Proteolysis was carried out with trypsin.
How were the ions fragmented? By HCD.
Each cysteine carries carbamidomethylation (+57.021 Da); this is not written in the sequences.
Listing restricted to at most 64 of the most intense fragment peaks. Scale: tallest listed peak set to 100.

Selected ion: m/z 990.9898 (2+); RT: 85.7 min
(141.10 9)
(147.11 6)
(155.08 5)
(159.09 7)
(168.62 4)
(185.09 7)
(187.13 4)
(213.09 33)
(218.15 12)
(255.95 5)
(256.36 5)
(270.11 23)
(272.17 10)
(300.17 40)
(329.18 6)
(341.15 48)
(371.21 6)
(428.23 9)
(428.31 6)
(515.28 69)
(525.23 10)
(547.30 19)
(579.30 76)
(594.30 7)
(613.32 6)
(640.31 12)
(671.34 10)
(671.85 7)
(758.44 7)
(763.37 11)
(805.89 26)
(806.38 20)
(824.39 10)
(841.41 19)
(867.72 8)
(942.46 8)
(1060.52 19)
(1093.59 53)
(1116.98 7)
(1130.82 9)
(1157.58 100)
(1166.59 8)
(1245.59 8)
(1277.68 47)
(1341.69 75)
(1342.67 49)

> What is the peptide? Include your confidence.
LWAGPDPSPPSLTM(ox)PAEAK
Reliability: 0.99

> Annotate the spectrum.
1157.58 -> y11; 579.30 -> y11++; 515.28 -> y5; 1093.59 -> y11-CH4SO; 341.15 -> int(AGPD); 1277.68 -> y13-CH4SO; 300.17 -> b2; 213.09 -> int(PD); 805.89 -> y16++; 270.11 -> int(GPD); 806.38 -> b8-H2O; 841.41 -> y17++; 640.31 -> b6; 218.15 -> y2; 763.37 -> y7; 671.34 -> y13++; 272.17 -> a2; 824.39 -> b8; 428.23 -> b4; 159.09 -> imm W; 185.09 -> int(PS); 147.11 -> y1; 371.21 -> b3; 155.08 -> int(GP)

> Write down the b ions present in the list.
b2, b3, b4, b6 and b8.

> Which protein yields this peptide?
Zinc finger protein 462 (ZNF462, Q96JM2), residues 1349 to 1367.

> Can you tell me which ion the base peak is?
The signal at m/z 1157.58 corresponds to y11, namely the last 11 residues (PPSLTMPAEAK), charge 1+.

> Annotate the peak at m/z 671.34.
m/z 671.34 is labelled y13++, which refers to the last 13 residues (PSPPSLTMPAEAK), charge 2+.